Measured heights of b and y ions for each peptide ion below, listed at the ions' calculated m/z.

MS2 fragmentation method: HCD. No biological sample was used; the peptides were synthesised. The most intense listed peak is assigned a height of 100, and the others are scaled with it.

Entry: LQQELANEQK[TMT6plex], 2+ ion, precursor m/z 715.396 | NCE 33
242.150 | 49% b2
370.208 | 18% b3
376.276 | 45% y1
466.274 | 4% y6²⁺
499.251 | 24% b4
504.334 | 54% y2
594.825 | 8% y8²⁺
612.335 | 5% b5
633.377 | 39% y3
683.372 | 13% b6
747.420 | 85% y4
818.457 | 100% y5
931.541 | 53% y6
1060.584 | 29% y7
1188.642 | 26% y8

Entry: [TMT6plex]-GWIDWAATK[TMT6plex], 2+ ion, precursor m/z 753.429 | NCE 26
287.192 | 10% b1
376.276 | 16% y1
473.271 | 22% b2
477.323 | 17% y2
548.361 | 24% y3
586.355 | 23% b3
619.398 | 20% y4
701.382 | 100% b4
805.477 | 92% y5
887.461 | 16% b5
920.504 | 31% y6
958.498 | 20% b6
1029.536 | 13% b7
1033.588 | 18% y7
1130.583 | 9% b8
1219.667 | 6% y8

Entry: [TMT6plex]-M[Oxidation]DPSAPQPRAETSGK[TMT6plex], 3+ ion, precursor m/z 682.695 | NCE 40
376.276 | 4% y1
377.206 | 1% b1
433.297 | 5% y2
492.233 | 6% b2
520.329 | 6% y3
537.809 | 4% y8²⁺
613.313 | 1% b9²⁺
621.377 | 9% y4
650.365 | 8% y10²⁺
685.883 | 8% y11²⁺
729.399 | 2% y12²⁺
747.354 | 5% b5
750.419 | 4% y5
777.925 | 100% y13²⁺
821.457 | 8% y6
835.439 | 4% y14²⁺
972.466 | 1% b7
1299.722 | 2% y10

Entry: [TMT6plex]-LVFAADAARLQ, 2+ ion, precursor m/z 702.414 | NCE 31
147.076 | 13% y1
260.160 | 14% y2
343.254 | 70% b1
416.262 | 3% y3
442.323 | 52% b2
487.299 | 4% y4
558.336 | 100% y5
572.837 | 54% b9²⁺
589.391 | 21% b3
629.379 | 34% b10²⁺
660.428 | 16% b4
673.363 | 11% y6
731.465 | 11% b5
744.400 | 12% y7
815.437 | 18% y8
846.492 | 57% b6
917.529 | 5% b7
962.505 | 27% y9
988.567 | 4% b8
1061.574 | 30% y10

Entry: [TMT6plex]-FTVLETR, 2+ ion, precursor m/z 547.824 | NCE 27
175.119 | 14% y1
276.167 | 100% y2
377.239 | 8% b1
478.286 | 5% b2
518.293 | 2% y4
577.355 | 12% b3
617.362 | 2% y5
690.439 | 13% b4
718.409 | 6% y6
819.481 | 52% b5
920.529 | 5% b6

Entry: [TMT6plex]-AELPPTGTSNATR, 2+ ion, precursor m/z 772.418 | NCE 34
175.119 | 15% y1
301.207 | 16% b1
430.250 | 84% b2
452.728 | 3% y9²⁺
461.247 | 1% y4
501.254 | 13% y10²⁺
543.334 | 95% b3
548.279 | 2% y5
640.387 | 8% b4
706.348 | 4% y7
838.487 | 3% b6
895.509 | 3% b7
904.448 | 14% y9
996.556 | 2% b8
1001.501 | 100% y10
1114.585 | 18% y11
1197.631 | 2% b10
1243.628 | 15% y12
1268.668 | 2% b11
1369.716 | 5% b12

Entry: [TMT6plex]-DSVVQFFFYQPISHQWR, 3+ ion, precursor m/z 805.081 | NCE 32
175.119 | 4% y1
313.662 | 2% y4²⁺
345.197 | 1% b1
357.178 | 3% y5²⁺
361.198 | 4% y2
432.229 | 2% b2
462.246 | 21% y7²⁺
489.257 | 5% y3
526.275 | 1% y8²⁺
531.298 | 17% b3
607.807 | 2% y9²⁺
626.316 | 7% y4
630.366 | 23% b4
681.341 | 2% y10²⁺
713.348 | 17% y5
758.425 | 57% b5
826.432 | 6% y6
828.410 | 1% y12²⁺
905.493 | 48% b6
923.485 | 100% y7
1051.543 | 21% y8
1052.561 | 40% b7
1199.630 | 19% b8
1214.607 | 18% y9
1361.675 | 10% y10
1362.693 | 13% b9
1490.752 | 4% b10
1508.743 | 3% y11

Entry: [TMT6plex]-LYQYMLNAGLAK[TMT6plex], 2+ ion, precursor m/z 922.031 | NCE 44
343.254 | 100% b1
376.276 | 42% y1
447.313 | 34% y2
506.318 | 65% b2
560.397 | 10% y3
617.418 | 21% y4
634.376 | 91% b3
688.456 | 15% y5
797.440 | 55% b4
802.498 | 13% y6
915.582 | 8% y7
928.480 | 34% b5
1041.564 | 10% b6
1046.623 | 4% y8
1155.607 | 10% b7
1209.686 | 3% y9
1226.644 | 3% b8
1283.666 | 4% b9

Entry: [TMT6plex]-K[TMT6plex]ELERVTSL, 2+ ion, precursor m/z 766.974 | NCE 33
219.134 | 6% y2
320.182 | 8% y3
479.802 | 9% b4²⁺
557.853 | 100% b5²⁺
575.351 | 74% y5
587.428 | 32% b1
607.387 | 36% b6²⁺
657.911 | 57% b7²⁺
701.427 | 83% b8²⁺
704.394 | 17% y6
716.471 | 43% b2
817.478 | 52% y7
946.520 | 24% y8
958.597 | 47% b4

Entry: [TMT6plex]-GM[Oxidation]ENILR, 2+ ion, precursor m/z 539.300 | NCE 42
175.119 | 100% y1
287.192 | 8% b1
288.203 | 7% y2
401.287 | 5% y3
434.227 | 5% b2
515.330 | 20% y4
563.270 | 3% b3
644.373 | 15% y5
677.313 | 14% b4
790.397 | 5% b5
791.408 | 2% y6